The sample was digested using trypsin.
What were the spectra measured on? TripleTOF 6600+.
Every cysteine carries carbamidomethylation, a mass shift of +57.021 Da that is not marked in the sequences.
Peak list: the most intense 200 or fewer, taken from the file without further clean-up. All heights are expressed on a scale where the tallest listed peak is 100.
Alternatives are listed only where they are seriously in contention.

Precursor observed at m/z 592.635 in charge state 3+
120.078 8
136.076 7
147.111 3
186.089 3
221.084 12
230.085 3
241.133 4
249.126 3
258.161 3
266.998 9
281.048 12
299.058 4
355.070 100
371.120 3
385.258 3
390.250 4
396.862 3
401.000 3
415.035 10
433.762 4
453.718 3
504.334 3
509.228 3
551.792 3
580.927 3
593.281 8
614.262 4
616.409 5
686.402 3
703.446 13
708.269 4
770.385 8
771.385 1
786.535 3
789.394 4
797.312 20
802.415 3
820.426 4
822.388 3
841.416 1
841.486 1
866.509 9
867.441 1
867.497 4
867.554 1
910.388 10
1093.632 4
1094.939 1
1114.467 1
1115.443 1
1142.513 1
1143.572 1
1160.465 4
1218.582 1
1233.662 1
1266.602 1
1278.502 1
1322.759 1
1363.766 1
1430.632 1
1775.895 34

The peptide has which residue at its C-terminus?
Residue: lysine (K).

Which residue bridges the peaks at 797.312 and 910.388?
Difference 113.076, in line with leucine or isoleucine (L/I) (residue mass 113.084).

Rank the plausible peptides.
  HVDESDNLYSLISRK	almost certain

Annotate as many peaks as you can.
147.111	y1 +K
390.250	y3 +SR
616.409	y5 +LI
703.446	y6 +S
866.509	y7 +Y
433.762	y7(2+)
1093.632	y9 +NL
770.385	y13(2+)
797.312	b7
910.388	b8 +L
1160.465	b10 +YS
1775.895	parent
136.076	imm. Y